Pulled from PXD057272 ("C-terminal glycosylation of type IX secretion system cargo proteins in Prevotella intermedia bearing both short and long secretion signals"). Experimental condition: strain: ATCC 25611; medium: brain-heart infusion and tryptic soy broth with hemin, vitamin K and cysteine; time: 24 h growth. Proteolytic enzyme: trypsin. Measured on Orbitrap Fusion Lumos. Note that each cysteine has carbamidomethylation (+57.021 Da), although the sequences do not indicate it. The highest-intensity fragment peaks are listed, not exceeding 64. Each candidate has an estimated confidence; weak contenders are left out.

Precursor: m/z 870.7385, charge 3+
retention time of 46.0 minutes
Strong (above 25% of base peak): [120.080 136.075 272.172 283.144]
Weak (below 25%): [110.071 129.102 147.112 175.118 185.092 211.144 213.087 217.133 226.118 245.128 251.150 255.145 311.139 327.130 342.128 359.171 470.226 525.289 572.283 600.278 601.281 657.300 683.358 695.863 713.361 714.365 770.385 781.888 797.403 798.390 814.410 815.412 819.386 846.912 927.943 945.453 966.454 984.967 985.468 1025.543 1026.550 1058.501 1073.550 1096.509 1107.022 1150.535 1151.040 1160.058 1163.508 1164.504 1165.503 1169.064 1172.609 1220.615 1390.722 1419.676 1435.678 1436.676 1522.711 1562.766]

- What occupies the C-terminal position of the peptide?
  R = arginine.

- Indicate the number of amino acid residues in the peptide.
  Residues: 22.

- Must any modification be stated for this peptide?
  The answer is no.

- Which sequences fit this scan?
  YFSPFNYEGDGLFKFDGTHVNR
Estimated probability: 99%

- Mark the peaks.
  {"y1": 175.118, "y4": 525.289, "y6": 683.358, "y7": 798.390, "y8": 945.453, "y9": 1073.550, "y10": 1220.615, "y12": 1390.722, "y12^2+": 695.863, "y14": 1562.766, "y14^2+": 781.888, "y16^2+": 927.943, "y17^2+": 984.967, "y18^2+": 1058.501, "y19^2+": 1107.022, "y20^2+": 1150.535, "b2": 311.139, "a2": 283.144, "internal-PFN": 359.171, "imm H": 110.071, "imm F": 120.080, "imm Y": 136.075, "y17^2+ isotope": 985.468, "y20^2+ isotope": 1151.040}

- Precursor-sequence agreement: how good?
  The expected m/z is 870.7398, making the error -1.5 ppm.

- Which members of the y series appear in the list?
  y1, y4, y6, y7, y8, y9, y10, y12, y14, y16, y17, y18, y19 and y20.

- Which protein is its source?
  Cell envelope biogenesis protein OmpA (CTM62_09110, A0A2D3L8F9), residues 1046 to 1067; number of other genes with the same peptide: 12.